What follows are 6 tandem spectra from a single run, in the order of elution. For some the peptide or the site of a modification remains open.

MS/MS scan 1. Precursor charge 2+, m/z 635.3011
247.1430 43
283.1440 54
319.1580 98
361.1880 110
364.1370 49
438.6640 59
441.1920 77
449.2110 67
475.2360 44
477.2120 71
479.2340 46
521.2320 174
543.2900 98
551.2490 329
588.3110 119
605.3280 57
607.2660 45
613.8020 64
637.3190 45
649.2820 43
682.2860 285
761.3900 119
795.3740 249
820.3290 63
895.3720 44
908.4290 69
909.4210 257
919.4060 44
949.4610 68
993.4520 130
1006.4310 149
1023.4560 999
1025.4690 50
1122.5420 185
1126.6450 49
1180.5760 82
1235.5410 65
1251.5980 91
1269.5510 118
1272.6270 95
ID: unknown
Observed mass: 1268.588 Da

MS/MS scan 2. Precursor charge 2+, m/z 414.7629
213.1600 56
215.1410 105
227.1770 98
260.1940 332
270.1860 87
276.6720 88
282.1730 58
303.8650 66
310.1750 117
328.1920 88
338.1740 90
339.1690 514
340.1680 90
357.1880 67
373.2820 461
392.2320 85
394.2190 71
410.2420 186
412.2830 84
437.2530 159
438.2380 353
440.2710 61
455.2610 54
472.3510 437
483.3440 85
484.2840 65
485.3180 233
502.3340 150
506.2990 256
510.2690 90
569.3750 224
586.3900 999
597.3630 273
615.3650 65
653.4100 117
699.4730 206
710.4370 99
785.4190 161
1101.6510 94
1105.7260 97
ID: ELNVILK
How sure: 0.95
Alternatives: none
Error: -0.5 ppm | Matched intensity: 53% | Observed mass: 827.511 Da
Labelled peaks:
| m/z | ion |
|---|---|
| 586.3900 | y5 |
| 339.1690 | b3-H2O |
| 373.2820 | y3 |
| 472.3510 | y4 |
| 438.2380 | b4-H2O |
| 260.1940 | y2 |
| 569.3750 | y5-NH3 |
| 699.4730 | y6 |
| 215.1410 | a2 |
| 213.1600 | internal VI |

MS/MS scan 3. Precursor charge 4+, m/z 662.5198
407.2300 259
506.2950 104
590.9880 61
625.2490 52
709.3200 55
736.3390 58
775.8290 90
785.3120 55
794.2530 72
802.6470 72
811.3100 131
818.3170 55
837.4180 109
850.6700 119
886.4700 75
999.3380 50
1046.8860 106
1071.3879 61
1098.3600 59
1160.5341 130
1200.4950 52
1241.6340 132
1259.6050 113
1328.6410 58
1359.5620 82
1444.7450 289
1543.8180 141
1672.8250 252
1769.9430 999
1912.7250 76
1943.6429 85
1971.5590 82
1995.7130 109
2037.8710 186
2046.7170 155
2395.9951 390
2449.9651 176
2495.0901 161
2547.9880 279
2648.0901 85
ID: no confident match
Observed mass: 2646.050 Da

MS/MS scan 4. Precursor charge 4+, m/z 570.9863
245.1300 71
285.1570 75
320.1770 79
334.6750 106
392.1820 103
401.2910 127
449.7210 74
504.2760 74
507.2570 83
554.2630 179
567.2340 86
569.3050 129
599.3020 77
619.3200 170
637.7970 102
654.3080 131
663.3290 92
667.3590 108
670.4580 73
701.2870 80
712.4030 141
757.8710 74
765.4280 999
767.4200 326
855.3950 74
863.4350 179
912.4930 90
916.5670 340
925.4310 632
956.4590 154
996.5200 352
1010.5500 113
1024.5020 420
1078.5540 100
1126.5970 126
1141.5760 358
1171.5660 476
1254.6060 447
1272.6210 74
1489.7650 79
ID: MAVDTC(cam)TTIFYVDDDEDDR
How sure: 0.30
Alternatives: something else (0.70)
Observed mass: 2279.916 Da
Labelled peaks:
| m/z | ion |
|---|---|
| 701.2870 | y11²⁺ |
Another precursor seems to contribute: AAHHHIEEVFTPFPVHGLDK/4 at m/z 571.05, with y5 569.3050, y7 765.4280, y8 912.4930, b8 925.4310, b9 1024.5020, b10 1171.5660

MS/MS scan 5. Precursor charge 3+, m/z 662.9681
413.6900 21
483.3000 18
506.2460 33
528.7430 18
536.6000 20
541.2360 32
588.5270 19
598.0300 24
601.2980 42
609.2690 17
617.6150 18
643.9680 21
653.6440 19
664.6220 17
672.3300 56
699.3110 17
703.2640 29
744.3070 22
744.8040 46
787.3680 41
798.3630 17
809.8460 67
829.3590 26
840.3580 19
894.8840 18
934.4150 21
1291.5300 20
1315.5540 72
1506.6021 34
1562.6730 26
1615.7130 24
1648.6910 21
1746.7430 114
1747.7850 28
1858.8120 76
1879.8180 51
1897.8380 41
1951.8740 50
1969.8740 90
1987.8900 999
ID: none found
Observed mass: 1985.882 Da

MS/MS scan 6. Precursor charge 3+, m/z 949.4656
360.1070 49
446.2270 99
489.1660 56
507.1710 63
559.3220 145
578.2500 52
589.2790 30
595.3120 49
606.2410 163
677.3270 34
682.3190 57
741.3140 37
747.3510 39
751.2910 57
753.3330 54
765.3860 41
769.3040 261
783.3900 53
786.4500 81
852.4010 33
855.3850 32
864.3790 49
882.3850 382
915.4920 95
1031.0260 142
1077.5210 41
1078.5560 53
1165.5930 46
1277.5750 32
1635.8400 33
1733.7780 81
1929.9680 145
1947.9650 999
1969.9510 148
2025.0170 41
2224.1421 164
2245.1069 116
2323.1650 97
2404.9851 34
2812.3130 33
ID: unidentified
Observed mass: 2845.375 Da

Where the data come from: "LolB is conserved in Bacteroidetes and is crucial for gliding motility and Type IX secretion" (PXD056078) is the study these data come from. Organism(s): Flavobacterium johnsoniae. Enzyme: trypsin. Analysis was carried out on timsTOF Pro.